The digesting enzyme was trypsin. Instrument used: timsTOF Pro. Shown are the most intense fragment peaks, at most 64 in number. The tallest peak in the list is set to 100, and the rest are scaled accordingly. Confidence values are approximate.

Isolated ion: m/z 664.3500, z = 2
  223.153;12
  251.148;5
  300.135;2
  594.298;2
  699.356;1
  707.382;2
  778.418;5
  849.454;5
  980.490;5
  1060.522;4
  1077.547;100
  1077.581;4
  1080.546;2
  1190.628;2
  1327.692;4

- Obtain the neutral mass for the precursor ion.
  A neutral mass of 1326.685 Da follows from (m/z − 1.00728) × 2.

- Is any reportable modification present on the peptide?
  Nope.

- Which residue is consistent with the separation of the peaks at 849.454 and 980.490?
  It works out to 131.036, which fits methionine (M) (residue mass 131.040).

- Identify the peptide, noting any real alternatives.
  #1 HIPMAALQSGFR (prob. 99%)

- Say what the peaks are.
  223.15 (a2) | 251.15 (b2) | 300.14 (int PMA) | 594.30 (y5) | 707.38 (y6) | 778.42 (y7) | 849.45 (y8) | 980.49 (y9) | 1060.52 (y10-NH3) | 1077.55 (y10) | 1190.63 (y11) | 1327.69 (precursor)

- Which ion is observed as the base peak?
  The peak at m/z 1077.547 comes from y10, that is, the last 10 residues (PMAALQSGFR), charge 1+.